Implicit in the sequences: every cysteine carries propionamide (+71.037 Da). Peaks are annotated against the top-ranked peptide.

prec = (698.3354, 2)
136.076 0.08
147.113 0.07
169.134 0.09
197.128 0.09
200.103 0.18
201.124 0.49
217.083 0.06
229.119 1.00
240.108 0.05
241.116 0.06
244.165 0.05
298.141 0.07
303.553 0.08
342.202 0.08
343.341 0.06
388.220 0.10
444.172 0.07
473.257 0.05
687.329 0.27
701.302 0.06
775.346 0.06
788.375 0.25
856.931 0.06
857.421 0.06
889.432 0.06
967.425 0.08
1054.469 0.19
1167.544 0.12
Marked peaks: none
ID: no reliable match
Precursor neutral mass: 1394.656 Da

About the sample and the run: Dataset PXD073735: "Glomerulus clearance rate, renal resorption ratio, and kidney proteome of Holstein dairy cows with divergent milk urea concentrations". Taxon: Bos taurus. Conditions of this sample: strain: German Holstein; material: kidney cortex and medulla; medium: total mixed ration, 15% crude protein. For digestion, trypsin was used. Tandem mass spectra were obtained on Q Exactive HF.